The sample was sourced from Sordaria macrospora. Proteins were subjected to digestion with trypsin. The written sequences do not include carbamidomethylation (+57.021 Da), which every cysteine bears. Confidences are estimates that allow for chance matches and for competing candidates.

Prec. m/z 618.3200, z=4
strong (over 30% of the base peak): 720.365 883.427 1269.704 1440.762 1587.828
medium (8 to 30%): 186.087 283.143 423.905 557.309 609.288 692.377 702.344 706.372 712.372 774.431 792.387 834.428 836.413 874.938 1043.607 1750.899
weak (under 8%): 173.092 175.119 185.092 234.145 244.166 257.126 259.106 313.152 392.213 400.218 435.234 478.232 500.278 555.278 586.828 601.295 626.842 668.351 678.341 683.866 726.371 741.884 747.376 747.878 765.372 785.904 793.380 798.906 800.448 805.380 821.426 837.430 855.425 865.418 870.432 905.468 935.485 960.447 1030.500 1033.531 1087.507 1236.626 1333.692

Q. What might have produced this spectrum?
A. KAQTAGYYFGNPELRPNKPYR 99%

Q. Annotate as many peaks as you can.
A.
* 173.092 = int TA
* 175.119 = y1
* 423.905 = y10+++
* 435.234 = y3
* 500.278 = b5
* 557.309 = b6
* 586.828 = y9++
* 601.295 = b11++
* 626.842 = y10-NH3++
* 683.866 = y11-NH3++
* 692.377 = y11++
* 702.344 = b7-H2O
* 712.372 = y12-NH3++
* 720.365 = b7
* 774.431 = y6
* 785.904 = y13-NH3++
* 865.418 = b8-H2O
* 883.427 = b8
* 1030.500 = b9
* 1043.607 = y8
* 1087.507 = b10
* 1269.704 = y10
* 1440.762 = y12
* 1587.828 = y13
* 1750.899 = y14
Probable second peptide in the scan: TTQLNSISM(ox)PK [z=2] - y2 244.166, y4 478.232, y7 792.387, y8 905.468, y9 1033.531